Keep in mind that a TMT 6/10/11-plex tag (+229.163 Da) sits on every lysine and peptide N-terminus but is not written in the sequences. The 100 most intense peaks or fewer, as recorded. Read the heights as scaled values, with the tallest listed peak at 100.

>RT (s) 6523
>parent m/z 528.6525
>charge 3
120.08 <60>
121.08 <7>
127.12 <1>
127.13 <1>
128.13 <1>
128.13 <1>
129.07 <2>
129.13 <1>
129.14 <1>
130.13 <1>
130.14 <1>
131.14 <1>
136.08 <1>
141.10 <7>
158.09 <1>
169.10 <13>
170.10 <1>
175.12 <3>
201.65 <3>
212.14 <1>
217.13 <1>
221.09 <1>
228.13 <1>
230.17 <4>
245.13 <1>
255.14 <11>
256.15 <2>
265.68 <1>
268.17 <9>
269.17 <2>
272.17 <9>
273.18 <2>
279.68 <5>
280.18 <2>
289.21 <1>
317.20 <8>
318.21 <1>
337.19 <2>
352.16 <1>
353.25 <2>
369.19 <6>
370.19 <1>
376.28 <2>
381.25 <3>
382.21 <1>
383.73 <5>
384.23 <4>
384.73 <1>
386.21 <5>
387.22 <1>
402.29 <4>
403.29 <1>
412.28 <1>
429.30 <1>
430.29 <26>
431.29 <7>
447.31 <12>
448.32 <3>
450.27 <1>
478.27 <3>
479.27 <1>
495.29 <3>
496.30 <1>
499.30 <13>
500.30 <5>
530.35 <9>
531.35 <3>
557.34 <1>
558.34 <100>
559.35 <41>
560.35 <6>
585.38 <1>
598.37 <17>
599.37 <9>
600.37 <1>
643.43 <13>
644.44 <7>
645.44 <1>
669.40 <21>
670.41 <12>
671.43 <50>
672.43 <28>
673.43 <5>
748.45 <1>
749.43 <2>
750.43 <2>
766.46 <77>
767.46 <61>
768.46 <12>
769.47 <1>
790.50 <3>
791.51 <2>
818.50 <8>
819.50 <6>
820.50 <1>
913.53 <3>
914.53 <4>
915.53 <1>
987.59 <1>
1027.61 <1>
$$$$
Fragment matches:
y1	175.12
y2	272.17
y3	386.21
y4	499.30
y5	598.37
y6	669.40
y7	766.46
y7++	383.73
y8	913.53
b1	317.20
b2	430.29
b3	558.34
b4	671.43
b5	818.50
y1-NH3	158.09
y2-NH3	255.14
y3-NH3	369.19
y7-NH3	749.43
b2-H2O	412.28
a1	289.21
a2	402.29
a3	530.35
a4	643.43
a5	790.50
internal PA-CO	141.10
internal PA	169.10
internal FP-CO	217.13
internal LN	228.13
internal FP	245.13
internal PAV	268.17
internal PAVL	381.25
internal PAVLN	495.29
F immonium	120.08
whole tag	230.17
reporter	127.12
reporter	127.13
reporter	128.13
reporter	128.13
reporter	129.13
reporter	129.14
reporter	130.13
reporter	130.14
reporter	131.14
F immonium iso1	121.08
internal PA iso1	170.10
y2-NH3 iso1	256.15
internal PAV iso1	269.17
y2 iso1	273.18
b1 iso1	318.21
y3-NH3 iso1	370.19
y7++ iso1	384.23
y7++ iso2	384.73
y3 iso1	387.22
a2 iso1	403.29
b2 iso1	431.29
internal PAVLN iso1	496.30
y4 iso1	500.30
a3 iso1	531.35
b3 iso1	559.35
b3 iso2	560.35
y5 iso1	599.37
y5 iso2	600.37
a4 iso1	644.44
a4 iso2	645.44
y6 iso1	670.41
b4 iso1	672.43
b4 iso2	673.43
y7-NH3 iso1	750.43
y7 iso1	767.46
y7 iso2	768.46
y7 iso3	769.47
a5 iso1	791.51
b5 iso1	819.50
b5 iso2	820.50
Candidates:
1. SIQIFPAVLNPR: near certain, 99%
PTMs: only the fixed ones
Molecular formula: C71[13C]4H123N18[15N]O18
Precursor error: -2.6 ppm
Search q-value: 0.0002
Order not fixed by the main ion series: none

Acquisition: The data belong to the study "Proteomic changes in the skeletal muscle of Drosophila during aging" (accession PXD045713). Species of origin: Drosophila melanogaster. Experimental condition: run type: fraction series; strain: w1118; material: thorax (skeletal muscle), male; mixed conditions: age 1 week and 8 weeks; fraction: 14. Proteolytic enzyme: trypsin. Instrument = Orbitrap Fusion; fragmentation = HCD.